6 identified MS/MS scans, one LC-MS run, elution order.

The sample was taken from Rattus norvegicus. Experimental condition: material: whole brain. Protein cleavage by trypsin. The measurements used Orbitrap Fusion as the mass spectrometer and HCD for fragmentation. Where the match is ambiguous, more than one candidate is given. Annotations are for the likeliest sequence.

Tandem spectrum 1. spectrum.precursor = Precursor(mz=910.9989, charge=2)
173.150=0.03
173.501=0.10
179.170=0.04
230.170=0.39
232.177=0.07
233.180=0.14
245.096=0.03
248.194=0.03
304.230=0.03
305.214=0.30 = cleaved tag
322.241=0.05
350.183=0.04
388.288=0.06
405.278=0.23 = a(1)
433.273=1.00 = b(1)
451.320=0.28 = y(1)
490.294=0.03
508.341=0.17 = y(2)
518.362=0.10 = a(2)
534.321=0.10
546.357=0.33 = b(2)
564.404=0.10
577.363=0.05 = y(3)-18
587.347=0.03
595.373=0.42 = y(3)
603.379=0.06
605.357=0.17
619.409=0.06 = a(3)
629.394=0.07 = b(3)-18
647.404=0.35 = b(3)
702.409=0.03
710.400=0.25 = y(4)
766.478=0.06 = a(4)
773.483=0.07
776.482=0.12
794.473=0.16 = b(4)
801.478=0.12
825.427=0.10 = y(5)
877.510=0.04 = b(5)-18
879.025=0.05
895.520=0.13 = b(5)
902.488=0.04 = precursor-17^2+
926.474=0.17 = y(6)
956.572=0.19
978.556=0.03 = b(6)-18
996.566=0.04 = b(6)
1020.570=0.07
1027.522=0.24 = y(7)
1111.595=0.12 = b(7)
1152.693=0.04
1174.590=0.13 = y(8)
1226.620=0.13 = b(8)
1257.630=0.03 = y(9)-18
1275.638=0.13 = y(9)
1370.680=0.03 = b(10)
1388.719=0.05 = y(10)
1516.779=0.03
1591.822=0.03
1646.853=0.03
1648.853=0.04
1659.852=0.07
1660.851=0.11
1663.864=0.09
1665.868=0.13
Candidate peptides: {"(+304.21)-QLTFTTDDSGK(+304.21)": "99%"}
Neutral mass: 1819.983 Da

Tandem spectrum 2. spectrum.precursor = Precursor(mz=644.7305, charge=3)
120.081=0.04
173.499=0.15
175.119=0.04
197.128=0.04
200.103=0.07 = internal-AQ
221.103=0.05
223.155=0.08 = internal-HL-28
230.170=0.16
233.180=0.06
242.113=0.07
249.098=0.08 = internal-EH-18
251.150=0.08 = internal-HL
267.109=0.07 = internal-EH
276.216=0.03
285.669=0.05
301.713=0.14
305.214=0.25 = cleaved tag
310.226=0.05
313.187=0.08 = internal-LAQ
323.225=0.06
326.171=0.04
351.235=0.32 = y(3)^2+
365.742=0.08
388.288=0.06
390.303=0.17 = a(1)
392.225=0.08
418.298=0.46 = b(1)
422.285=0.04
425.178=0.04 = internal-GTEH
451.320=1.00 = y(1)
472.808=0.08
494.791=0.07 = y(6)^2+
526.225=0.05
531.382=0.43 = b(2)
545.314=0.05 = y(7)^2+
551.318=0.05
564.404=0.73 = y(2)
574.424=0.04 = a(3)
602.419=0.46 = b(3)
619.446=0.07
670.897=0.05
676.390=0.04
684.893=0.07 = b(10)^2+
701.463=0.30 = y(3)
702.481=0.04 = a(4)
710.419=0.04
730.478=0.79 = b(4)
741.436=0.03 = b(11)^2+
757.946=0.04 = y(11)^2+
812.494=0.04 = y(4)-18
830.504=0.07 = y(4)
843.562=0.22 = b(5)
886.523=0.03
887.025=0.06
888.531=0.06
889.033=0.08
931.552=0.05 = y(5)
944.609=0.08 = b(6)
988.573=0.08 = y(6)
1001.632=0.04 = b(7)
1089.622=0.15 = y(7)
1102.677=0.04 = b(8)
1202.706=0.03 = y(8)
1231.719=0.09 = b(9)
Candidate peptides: {"(+304.21)-ILAQITGTEHLK(+304.21)": "99%"}
Neutral mass: 1931.170 Da

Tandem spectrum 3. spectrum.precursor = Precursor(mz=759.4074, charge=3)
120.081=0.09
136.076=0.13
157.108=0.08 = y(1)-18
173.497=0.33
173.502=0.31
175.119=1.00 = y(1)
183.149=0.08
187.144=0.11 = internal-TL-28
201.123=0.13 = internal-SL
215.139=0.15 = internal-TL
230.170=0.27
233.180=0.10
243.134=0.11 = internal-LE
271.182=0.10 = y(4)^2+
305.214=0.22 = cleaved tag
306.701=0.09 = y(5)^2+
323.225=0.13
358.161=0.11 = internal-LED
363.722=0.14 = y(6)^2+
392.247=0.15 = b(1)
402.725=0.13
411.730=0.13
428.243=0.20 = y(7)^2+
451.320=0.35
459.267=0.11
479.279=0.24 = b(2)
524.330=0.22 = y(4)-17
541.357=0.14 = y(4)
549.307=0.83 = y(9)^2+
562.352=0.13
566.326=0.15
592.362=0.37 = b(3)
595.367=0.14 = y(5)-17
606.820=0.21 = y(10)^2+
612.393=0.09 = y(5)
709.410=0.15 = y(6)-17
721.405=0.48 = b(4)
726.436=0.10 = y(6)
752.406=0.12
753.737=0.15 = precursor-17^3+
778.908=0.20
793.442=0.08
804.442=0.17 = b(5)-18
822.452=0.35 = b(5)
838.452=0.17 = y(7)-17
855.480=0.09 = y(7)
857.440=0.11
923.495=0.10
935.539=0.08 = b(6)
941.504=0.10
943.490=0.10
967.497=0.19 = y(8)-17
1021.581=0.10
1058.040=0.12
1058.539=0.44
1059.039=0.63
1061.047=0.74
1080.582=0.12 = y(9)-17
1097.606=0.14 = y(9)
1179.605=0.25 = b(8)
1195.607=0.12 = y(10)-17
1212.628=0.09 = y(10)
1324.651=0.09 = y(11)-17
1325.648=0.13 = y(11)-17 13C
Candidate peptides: {"(+304.21)-SSLETLEDIEENAPLRR": "99%"}
Neutral mass: 2275.200 Da

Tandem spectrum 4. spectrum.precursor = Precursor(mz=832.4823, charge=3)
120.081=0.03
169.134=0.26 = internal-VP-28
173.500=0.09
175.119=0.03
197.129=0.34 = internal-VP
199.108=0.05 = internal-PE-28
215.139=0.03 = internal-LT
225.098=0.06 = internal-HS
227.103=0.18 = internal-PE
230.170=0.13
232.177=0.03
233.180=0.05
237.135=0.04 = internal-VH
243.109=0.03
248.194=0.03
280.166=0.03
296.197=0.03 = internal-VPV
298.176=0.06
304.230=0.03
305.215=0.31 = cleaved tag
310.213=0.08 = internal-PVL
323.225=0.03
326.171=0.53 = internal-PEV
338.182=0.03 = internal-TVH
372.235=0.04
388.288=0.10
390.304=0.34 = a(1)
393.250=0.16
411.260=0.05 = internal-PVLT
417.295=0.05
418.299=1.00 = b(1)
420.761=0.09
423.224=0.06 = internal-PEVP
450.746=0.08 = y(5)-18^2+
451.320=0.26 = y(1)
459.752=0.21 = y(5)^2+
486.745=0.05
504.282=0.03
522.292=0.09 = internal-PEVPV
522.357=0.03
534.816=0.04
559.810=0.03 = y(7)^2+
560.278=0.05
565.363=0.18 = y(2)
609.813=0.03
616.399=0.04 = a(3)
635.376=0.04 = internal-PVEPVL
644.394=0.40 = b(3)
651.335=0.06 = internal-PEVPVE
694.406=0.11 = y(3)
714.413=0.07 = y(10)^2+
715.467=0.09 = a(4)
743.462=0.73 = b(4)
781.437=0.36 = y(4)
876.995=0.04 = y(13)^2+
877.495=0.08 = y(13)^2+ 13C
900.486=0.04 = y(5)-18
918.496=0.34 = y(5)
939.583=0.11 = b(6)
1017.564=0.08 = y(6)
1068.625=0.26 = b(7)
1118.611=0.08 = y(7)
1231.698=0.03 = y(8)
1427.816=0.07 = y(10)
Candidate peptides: {"(+304.21)-LPEVPVEPVLTVHSENK(+304.21)": "99%"}
Neutral mass: 2494.425 Da

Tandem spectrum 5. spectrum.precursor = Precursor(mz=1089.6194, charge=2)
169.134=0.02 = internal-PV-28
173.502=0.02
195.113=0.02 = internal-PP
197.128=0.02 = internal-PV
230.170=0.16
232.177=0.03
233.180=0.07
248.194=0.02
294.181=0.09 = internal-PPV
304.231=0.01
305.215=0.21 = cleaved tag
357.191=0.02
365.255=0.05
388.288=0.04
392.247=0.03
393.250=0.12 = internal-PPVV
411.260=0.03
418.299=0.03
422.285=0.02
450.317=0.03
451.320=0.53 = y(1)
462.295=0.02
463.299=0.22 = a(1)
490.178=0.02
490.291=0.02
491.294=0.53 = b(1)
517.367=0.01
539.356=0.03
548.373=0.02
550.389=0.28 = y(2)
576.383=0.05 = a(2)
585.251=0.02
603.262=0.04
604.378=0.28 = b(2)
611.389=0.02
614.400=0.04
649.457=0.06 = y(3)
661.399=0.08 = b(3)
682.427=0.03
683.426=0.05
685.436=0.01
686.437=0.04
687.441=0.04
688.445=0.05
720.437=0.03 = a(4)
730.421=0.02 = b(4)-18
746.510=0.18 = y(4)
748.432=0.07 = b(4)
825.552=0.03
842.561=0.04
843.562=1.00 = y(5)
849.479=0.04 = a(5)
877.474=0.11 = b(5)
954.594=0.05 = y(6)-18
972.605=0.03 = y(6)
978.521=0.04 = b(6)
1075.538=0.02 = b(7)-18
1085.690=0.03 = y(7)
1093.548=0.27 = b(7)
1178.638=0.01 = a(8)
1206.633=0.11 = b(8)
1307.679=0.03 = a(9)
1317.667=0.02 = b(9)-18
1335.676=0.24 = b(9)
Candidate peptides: {"(+304.21)-WIGSETDLEPPVVK(+304.21)": "99%"}
Neutral mass: 2177.224 Da

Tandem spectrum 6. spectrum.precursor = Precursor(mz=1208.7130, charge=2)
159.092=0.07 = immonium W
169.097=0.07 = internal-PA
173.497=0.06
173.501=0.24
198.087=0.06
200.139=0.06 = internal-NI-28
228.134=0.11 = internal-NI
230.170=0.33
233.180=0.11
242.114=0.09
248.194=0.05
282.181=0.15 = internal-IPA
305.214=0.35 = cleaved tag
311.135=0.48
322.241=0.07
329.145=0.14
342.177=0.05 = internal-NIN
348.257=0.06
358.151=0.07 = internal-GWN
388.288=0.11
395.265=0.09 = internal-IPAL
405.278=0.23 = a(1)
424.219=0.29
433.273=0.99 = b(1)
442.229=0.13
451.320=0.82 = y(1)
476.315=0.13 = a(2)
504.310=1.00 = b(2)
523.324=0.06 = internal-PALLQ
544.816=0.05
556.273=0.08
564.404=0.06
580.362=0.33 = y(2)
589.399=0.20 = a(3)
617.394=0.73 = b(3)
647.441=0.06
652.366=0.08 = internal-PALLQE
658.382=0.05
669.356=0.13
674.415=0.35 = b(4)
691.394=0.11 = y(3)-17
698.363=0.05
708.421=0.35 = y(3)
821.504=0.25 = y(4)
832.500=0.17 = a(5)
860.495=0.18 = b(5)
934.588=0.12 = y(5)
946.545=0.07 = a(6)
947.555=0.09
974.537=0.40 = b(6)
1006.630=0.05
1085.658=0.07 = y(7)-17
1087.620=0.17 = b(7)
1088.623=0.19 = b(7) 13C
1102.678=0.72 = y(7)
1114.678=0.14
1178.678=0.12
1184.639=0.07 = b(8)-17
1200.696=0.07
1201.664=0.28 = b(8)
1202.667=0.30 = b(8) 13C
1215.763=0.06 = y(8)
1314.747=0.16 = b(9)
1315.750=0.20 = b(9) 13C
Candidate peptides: {"(+304.21)-QAIGWNINIPALLQEK(+304.21)": "99%"}
Neutral mass: 2415.411 Da